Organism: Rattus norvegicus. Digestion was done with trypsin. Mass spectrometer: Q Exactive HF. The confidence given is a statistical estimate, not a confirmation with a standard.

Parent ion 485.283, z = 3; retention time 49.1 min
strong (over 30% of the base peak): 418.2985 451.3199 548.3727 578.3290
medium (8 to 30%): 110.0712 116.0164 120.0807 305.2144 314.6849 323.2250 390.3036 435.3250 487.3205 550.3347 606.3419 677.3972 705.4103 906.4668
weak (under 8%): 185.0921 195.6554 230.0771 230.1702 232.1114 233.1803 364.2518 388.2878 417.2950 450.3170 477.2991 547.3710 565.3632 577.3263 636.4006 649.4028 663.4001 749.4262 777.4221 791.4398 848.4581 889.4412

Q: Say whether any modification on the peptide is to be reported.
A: Yes, the peptide has a TMTpro tag on the N-terminus, carbamidomethylation on C2 and a TMTpro tag on K7.

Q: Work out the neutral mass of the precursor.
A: Mass (neutral) 1452.827 Da, computed as (m/z − 1.00728) × 3.

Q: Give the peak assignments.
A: 451.32 y1+, 548.37 y2+, 663.40 y3+, 418.30 b1+, 578.33 b2+, 677.40 b3+, 791.44 b4+, 906.47 b5+, 889.44 b5-NH3+, 390.30 a1+, 550.33 a2+, 649.40 a3+, 230.08 int. ND, 305.21 cleaved tag

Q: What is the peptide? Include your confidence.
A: [TMTpro]-LC[Carbamidomethyl]VNDPK[TMTpro] (prob. 0.99)

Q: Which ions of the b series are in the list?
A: b1, b2, b3, b4 and b5.

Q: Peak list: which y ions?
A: y1, y2 and y3.